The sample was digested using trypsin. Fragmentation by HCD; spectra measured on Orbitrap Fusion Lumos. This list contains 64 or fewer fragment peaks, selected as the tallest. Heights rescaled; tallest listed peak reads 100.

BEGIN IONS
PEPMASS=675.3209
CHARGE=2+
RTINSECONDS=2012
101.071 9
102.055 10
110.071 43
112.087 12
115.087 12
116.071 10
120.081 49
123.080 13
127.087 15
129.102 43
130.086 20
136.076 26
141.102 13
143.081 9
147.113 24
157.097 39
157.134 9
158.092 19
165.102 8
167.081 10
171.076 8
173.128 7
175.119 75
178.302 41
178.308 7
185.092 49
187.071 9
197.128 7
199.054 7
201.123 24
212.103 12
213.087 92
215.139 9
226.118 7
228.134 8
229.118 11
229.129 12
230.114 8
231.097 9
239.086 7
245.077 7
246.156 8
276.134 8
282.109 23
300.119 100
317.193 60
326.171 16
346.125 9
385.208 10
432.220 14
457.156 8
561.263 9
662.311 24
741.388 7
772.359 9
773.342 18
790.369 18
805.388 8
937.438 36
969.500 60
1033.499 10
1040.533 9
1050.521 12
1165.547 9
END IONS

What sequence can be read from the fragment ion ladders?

Taking the precursor at m/z 675.3209 with its charge of 2+, we get a neutral mass of 1348.627 Da.

y ladder (C-terminus first), start = water + proton (19.018):
y1 175.119: +156.101 = R
y2 246.156: +71.037 = A
y3 317.193: +71.037 = A
y4 432.220: +115.027 = D
y5 561.263: +129.043 = E
y6 662.311: +101.048 = T
y7 790.369: +128.058 = Q
y8 937.438: +147.069 = F
y9 1050.521: +113.083 = L/I
y10 1165.547: +115.026 = D
MH+ exceeds the last y ion by 184.09, corresponding to tentatively P + S, order unknown

Reading from the N-terminal end, the b series starts at a proton (1.007):
b2 185.092: +184.085 = tentatively P + S, order unknown
b3 300.119: +115.027 = D

Combined: [gap 184.085]DLFQTEDAAR. These steps give only the mass of each gap. Leu and Ile weigh the same, so both are written L.

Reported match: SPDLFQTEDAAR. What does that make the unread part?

SP weighs 184.085, for the gap of 184.085.
Total: 1348.626 Da calculated, 1348.627 Da from the precursor.

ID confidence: firm
Peaks accounted for: y1 175.119, y2 246.156, y3 317.193, y4 432.220, y5 561.263, y6 662.311, y7 790.369, y8 937.438, y9 1050.521, y10 1165.547, b2 185.092, b3 300.119, y1-NH3 158.092, y2-NH3 229.129, y7-NH3 773.342, y9-NH3 1033.499, b2-H2O 167.081, b3-H2O 282.109, b7-NH3 772.359, a2 157.097, internal AA-CO 115.087, internal AA 143.081, internal DA 187.071, internal DL-CO 201.123, internal QT-H2O 212.103, internal PD 213.087, internal DL 229.118, internal QT 230.114, internal TE 231.097, internal ED 245.077, internal FQ 276.134, internal PDL 326.171, internal TED 346.125, Imm-Q 101.071, Imm-E 102.055, Imm-R-NH3 112.087, Imm-F 120.081